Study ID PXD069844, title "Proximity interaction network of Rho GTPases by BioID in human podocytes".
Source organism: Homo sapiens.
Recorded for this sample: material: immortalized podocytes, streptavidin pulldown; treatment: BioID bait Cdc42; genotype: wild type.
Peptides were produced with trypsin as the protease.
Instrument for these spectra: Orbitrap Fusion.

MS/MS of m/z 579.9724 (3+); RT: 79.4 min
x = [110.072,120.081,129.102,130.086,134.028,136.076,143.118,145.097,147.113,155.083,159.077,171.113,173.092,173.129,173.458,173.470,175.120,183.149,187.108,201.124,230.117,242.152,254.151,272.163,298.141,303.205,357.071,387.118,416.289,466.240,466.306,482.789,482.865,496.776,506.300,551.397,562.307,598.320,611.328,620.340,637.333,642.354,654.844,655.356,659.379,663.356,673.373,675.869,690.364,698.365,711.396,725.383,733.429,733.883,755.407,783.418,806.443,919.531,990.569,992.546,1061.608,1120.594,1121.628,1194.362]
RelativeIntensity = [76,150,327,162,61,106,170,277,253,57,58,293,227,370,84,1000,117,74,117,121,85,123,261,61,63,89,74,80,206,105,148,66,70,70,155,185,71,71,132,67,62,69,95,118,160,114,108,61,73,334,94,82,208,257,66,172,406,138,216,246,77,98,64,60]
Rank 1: ATVASSTQK(cm)FQDLGVK [0.75]
Observed mass: 1736.895 Da
Peak assignments:
y7 806.443
y12 2+ 698.365
y1-H2O 129.102
a2 145.097
b3-H2O 254.151
y13 2+ 733.883
y1 147.113
y8 992.546
b2 173.092
y4 416.289
y14 2+ 783.418
y1-NH3 130.086
y6 659.379
imm. F 120.081
y10 2+ 611.328
y9 1120.594
y11 2+ 654.844
y3 303.205
y8 2+ 496.776
y6-NH3 642.354
b3 272.163
b2-H2O 155.083